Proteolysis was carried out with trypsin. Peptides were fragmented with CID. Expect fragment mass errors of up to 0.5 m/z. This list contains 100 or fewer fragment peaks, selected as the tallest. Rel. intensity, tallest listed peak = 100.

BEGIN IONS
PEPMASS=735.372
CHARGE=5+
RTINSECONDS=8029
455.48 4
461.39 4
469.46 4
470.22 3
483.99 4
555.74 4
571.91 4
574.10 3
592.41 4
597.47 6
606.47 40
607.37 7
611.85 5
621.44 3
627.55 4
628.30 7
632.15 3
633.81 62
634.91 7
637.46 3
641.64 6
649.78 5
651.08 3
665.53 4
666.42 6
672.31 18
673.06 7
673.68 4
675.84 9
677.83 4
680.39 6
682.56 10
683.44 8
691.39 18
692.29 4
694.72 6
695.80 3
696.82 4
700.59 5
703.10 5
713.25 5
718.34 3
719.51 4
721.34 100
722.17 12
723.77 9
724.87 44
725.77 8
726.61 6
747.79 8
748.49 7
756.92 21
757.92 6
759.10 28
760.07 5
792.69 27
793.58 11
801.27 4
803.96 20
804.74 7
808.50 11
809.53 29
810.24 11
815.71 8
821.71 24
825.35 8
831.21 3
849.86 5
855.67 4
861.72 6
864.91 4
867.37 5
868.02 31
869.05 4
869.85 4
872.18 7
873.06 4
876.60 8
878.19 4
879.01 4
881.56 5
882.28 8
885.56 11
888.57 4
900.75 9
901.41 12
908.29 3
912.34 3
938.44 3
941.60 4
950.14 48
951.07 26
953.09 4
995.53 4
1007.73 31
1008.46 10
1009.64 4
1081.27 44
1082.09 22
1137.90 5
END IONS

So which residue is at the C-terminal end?
Lysine, symbol K.

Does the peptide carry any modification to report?
No.

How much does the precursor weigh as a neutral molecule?
3671.824 Da, calculated as (m/z − 1.00728) × 5.

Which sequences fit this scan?
#1 VAANKPDELGDTSTLFDPSVVDAIVEKHEEVYGK - 99%

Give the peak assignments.
606.47 (b12++), 633.81 (y17+++), 672.31 (y18+++), 721.34 (y19+++), 756.92 (b15++), 759.10 (y13++ or y20+++), 792.69 (y21+++), 808.50 (y14++ or b8-NH3), 821.71 (y22+++ or b16-H2O++), 825.35 (b8), 901.41 (y16++), 950.14 (y17++), 995.53 (b10), 1007.73 (y18++), 1081.27 (y19++)

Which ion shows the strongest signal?
The ion at m/z 721.34 is y19+++, corresponding to the last 19 residues (FDPSVVDAIVEKHEEVYGK), charge 3+.